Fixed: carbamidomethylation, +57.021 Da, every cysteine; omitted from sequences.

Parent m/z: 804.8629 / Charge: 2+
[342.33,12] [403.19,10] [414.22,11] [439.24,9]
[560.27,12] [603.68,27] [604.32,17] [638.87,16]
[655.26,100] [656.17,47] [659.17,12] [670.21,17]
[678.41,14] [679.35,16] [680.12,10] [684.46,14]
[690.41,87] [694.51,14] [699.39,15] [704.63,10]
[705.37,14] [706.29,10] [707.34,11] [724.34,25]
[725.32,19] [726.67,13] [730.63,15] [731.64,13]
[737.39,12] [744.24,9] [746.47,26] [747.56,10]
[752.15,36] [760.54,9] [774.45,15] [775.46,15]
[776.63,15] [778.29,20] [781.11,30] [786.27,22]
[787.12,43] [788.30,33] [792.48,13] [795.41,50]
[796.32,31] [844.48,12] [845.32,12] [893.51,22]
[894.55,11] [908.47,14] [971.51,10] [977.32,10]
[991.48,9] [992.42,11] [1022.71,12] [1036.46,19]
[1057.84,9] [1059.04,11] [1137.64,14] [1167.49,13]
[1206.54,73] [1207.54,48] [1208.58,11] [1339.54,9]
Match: EGSEPSEFWDALGGK 90%
Mods: none | Theoretical neutral mass: 1607.7104 Da | Error: +0.5 ppm | Bonds covered: 5 of 14 | Source protein: HP domain-containing protein (KP509_04G056400, A0A8T2UX50)
Peaks accounted for:
560.27,y6
746.47,y7
893.51,y8
1022.71,y9
1206.54,y11
403.19,b4
795.41,prec-H2O²⁺
747.56,y7 isotope
894.55,y8 isotope
1207.54,y11 isotope

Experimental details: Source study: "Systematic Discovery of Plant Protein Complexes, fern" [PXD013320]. Species: Ceratopteris richardii. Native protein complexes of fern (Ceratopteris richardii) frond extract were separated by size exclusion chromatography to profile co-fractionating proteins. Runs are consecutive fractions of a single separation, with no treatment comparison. The sample: run type: fraction series; material: frond extract; extract: native extract, size exclusion chromatography. The peptides result from digestion with trypsin. Instrument | Orbitrap Fusion. Fragment tolerance: 0.5 m/z.